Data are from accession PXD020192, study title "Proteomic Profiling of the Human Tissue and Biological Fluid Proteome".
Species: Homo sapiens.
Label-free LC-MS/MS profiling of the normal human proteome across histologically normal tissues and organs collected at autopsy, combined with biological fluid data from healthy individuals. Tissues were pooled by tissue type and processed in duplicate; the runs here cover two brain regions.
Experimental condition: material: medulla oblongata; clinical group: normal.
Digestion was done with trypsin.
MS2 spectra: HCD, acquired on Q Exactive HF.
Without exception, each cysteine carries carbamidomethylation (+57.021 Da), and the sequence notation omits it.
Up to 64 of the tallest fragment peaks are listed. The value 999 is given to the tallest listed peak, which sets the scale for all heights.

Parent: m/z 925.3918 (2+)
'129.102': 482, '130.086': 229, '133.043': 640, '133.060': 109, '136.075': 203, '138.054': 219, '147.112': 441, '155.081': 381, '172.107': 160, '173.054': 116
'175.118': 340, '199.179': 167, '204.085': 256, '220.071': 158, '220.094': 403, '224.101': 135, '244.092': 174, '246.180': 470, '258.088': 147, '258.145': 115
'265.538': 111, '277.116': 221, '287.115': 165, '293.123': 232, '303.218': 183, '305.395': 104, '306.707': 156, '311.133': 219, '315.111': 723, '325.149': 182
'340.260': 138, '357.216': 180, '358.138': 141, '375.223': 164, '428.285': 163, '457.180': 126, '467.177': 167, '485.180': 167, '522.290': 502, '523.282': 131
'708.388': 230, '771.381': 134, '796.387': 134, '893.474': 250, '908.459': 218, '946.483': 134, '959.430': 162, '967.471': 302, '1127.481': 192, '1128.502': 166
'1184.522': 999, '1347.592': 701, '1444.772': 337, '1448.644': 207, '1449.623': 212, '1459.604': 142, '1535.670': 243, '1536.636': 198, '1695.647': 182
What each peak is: y1-H2O at 129.102, y1-NH3 at 130.086, Imm-C(cam) at 133.043, Imm-Y at 136.075, y1 at 147.112, b2 at 155.081, y2 at 246.180, PC internal at 258.088, FE internal at 277.116, a3 at 287.115, b3 at 315.111, y3-H2O at 357.216, y3 at 375.223, b5-H2O at 485.180, y4 at 522.290, y6 at 708.388, y9 at 967.471, y11 at 1184.522, y12 at 1347.592, y13 at 1448.644, y14 at 1535.670
Peptide call: GPCSTYGCGSDSVFEVK - confident, 99%
Mods: only the fixed ones | Molecular formula: C77H116N20O29S2 | Monoisotopic mass: 1848.7659 Da | Precursor error: +1.7 ppm | Bond coverage: 11 of 16 | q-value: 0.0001 | Protein's organism: Homo sapiens | Precursor neutral mass: 1848.769 Da | Order not fixed by the main ion series: G1-P2, G7-C8, G9-D11, S12-V13